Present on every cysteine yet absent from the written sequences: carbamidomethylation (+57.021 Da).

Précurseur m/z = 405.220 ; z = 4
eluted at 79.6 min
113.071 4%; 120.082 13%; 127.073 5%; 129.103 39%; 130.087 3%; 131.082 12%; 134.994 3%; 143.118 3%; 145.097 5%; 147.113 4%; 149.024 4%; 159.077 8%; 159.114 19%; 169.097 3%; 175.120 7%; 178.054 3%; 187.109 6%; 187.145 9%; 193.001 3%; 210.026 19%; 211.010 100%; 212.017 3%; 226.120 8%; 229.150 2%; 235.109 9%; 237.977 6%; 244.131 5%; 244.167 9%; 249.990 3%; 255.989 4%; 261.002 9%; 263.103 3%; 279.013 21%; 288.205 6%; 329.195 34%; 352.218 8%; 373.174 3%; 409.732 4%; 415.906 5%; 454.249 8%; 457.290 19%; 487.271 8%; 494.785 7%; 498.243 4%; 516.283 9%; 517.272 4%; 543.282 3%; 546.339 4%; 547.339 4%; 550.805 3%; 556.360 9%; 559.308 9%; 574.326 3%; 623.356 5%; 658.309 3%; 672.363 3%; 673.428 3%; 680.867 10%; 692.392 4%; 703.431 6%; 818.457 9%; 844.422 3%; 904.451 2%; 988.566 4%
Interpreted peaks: 329.195 y3, 457.290 y4, 120.082 immonium F, 131.082 a2, 680.867 y12^2, 559.308 y10^2, 556.360 y5, 516.283 y14^3, 818.457 y7, 454.249 y12^3, 352.218 y6^2, 487.271 y13^3, 159.077 b2, 175.120 y1, 494.785 y9^2, 703.431 y6, 623.356 y11^2, 415.906 y11^3, 409.732 y7^2, 988.566 y9, 373.174 b4, 229.150 y4^2
Interpretation: ASVDKEGIDFVKPGR
Confidence: 99%
Modified residues: none; Theoretical neutral mass: 1616.8522 Da; Intensity explained: 36%; Cleavages seen: 12 of 14; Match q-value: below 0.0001; Neutral mass: 1616.851 Da; Order not shown by the fragments: G7-I8, P13-G14

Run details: Protease used: trypsin. Data acquired on Q Exactive.